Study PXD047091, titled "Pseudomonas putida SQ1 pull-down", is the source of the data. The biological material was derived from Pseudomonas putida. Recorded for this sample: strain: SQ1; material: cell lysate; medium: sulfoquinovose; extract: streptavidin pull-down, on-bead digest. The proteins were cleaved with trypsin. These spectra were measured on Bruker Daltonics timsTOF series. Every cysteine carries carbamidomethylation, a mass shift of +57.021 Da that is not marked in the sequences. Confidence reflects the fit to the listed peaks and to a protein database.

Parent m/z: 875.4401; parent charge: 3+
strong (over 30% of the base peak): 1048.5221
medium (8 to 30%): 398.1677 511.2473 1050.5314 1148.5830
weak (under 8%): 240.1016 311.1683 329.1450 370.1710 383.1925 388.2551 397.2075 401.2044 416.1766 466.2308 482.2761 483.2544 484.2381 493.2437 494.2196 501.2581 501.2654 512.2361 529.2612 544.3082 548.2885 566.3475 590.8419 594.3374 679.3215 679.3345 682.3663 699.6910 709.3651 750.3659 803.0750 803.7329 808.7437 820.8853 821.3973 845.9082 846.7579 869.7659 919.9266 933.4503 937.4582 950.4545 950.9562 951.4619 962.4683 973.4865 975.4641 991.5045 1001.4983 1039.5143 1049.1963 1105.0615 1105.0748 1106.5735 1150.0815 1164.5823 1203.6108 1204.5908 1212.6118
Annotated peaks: 388.2551 y3 +QLK; 548.2885 y4 +C; 679.3215 y5 +M; 750.3659 y6 +A; 821.3973 y7 +A; 991.5045 y9 +GL; 950.4545 y17 2+; 1048.5221 y19 2+ +PV; 1105.0615 y20 2+ +L; 1148.5830 y21 2+ +S; 1212.6118 y22 2+ +Q; 808.7437 y22 3+; 329.1450 b3 +AEQ; 416.1766 b4 +S; 529.2612 b5 +L; 845.9082 b16 2+; 973.4865 b19 2+ +LAA; 1039.5143 y19-H2O 2+; 1203.6108 y22-H2O 2+; 398.1677 b4-H2O; 511.2473 b5-H2O; 512.2361 b5-NH3; 501.2654 a5; 869.7659 parent-NH3 3+; 594.3374 internal PVFIH; 950.9562 y17 2+ 13C; 951.4619 y17 2+ 13C2
Candidate: AEQSLPVFIHSHDTAGLAAMCQLK - secure, 99%
Mods: only the fixed ones | Formula: C114H182N32O35S2 | Calculated monoisotopic mass: 2623.2887 Da | Mass error: +3.7 ppm | Share of listed intensity explained: 76% | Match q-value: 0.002 | Observed mass: 2623.298 Da | Residues the ladder does not order: A1-E2, P6-V7, F8-A15, Q22-K24